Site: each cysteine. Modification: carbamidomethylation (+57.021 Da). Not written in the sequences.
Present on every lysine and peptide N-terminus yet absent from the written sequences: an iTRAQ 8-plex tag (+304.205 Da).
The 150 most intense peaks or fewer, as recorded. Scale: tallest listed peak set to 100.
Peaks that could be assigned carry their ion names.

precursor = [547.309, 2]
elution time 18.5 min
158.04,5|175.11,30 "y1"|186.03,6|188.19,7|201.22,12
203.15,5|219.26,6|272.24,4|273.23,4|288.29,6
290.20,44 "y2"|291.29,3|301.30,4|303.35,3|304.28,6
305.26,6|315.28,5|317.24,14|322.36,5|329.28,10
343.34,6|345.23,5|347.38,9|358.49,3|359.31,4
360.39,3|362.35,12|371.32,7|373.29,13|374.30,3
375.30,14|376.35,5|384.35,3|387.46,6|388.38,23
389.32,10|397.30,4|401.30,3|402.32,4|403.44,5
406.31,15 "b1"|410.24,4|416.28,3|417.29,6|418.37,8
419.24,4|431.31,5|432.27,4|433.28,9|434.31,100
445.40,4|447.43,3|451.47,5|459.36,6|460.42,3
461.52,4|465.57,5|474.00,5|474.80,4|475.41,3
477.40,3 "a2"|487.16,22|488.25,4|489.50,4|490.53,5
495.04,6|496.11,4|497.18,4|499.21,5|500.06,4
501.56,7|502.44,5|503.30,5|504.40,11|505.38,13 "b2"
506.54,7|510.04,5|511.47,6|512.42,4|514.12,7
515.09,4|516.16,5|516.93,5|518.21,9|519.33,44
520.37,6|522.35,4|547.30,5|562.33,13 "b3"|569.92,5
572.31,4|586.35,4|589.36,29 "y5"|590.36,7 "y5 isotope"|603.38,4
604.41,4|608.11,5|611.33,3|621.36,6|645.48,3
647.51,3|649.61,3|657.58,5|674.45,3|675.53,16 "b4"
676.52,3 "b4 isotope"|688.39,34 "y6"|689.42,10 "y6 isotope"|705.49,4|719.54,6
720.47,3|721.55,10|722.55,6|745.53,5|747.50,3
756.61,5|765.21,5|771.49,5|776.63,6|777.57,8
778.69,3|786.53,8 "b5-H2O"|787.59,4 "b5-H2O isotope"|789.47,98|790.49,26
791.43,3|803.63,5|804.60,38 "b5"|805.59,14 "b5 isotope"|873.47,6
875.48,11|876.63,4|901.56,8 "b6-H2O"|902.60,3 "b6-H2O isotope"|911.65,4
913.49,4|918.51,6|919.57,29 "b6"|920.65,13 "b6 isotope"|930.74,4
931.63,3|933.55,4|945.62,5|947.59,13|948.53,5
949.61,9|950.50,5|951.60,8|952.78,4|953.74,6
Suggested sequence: TVGLEDR
Estimated probability: 0.95
Mods: only the fixed ones | Calculated monoisotopic mass: 1092.6082 Da | Share of listed intensity explained: 25% | Protein match: Telomerase-binding protein EST1A (Smg6, A6HGP2) | Precursor neutral mass: 1092.603 Da

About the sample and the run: The sample derives from Rattus rattus. Sample details: material: INS-1E insulinoma cells; strain: INS-1E. The protease here was trypsin. Note that the data were acquired on LTQ Orbitrap Velos with CID fragmentation. Fragment tolerance: 0.5 m/z.